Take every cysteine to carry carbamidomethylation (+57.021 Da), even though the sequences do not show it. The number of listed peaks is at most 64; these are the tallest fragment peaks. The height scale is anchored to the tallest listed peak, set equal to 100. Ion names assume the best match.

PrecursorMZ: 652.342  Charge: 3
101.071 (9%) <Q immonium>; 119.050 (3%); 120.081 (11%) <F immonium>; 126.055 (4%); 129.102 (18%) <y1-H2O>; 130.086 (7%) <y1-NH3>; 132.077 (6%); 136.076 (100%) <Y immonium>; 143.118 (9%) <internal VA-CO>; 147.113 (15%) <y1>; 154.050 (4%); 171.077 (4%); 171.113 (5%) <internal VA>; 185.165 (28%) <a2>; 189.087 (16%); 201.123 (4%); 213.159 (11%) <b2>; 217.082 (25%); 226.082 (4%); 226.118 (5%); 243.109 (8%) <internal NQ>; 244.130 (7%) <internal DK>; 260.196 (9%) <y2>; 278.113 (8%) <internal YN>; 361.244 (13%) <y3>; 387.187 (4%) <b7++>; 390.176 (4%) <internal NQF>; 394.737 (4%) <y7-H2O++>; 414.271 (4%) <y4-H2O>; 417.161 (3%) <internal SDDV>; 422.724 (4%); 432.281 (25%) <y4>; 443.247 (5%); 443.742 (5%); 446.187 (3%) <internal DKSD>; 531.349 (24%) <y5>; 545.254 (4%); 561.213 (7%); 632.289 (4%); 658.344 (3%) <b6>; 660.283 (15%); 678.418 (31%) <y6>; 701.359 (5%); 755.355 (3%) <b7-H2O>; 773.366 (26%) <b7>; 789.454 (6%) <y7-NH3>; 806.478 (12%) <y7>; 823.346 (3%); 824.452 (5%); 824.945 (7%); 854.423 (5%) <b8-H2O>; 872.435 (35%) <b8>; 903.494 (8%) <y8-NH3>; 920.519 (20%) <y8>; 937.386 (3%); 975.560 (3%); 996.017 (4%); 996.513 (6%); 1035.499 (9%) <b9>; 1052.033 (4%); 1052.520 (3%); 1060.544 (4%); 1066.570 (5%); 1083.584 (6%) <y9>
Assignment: LVDKSDDVYNQFVATLK
Confidence in the match: confident
Modified residues: none; Formula: C88H139N21O29; Theoretical neutral mass: 1954.0048 Da; Share of listed intensity explained: 74%; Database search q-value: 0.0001; Taxon: Marchantia polymorpha; Residues whose order the peaks leave open: L1-V2, D3-D6

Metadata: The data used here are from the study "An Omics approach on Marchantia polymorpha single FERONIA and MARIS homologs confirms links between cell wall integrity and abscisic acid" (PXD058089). Organism: Marchantia polymorpha. Recorded for this sample: run type: fraction series; material: thallus with rhizoids; pooled conditions: Tak-1, Tak-2, Mpfer-1, Mpmri-1; extract: strong cation exchange fractionation; fraction: SCX fraction 7. The peptides come from proteins digested with trypsin. Measured on Q Exactive Plus (HCD).